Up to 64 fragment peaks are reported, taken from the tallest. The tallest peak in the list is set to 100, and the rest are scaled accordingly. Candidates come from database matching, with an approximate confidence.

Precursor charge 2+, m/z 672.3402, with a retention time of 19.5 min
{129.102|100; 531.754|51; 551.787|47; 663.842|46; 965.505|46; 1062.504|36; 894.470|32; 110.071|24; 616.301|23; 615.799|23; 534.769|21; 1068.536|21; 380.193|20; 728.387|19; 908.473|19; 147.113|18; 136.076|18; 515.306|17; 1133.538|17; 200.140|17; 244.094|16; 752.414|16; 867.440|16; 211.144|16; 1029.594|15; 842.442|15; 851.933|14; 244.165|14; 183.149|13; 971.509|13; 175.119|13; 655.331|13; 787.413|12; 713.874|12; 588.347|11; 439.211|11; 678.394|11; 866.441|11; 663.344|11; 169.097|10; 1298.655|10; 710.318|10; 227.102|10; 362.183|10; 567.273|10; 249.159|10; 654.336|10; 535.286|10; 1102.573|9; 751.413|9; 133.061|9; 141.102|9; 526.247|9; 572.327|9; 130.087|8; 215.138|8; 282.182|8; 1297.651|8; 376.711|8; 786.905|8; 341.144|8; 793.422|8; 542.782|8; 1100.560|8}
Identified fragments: 129.102 (y1-H2O), 531.754 (y9++), 1062.504 (y9), 110.071 (imm. H), 616.301 (y11++ isotope), 615.799 (y11++), 380.193 (b7++), 147.113 (y1), 136.076 (imm. Y), 1133.538 (y10), 211.144 (b2), 183.149 (a2), 567.273 (y10++), 130.087 (y1-NH3), 282.182 (b3), 341.144 (internal-PEN)
Top hit: LPAPENHGYAFK, leaning

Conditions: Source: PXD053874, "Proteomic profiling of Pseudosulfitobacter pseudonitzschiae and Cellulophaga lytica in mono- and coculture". Species listed for the study: Cellulophaga lytica and Pseudosulfitobacter pseudonitzschiae. Digestion protease: trypsin. Note that the data were acquired on Orbitrap Exploris 480 with HCD fragmentation.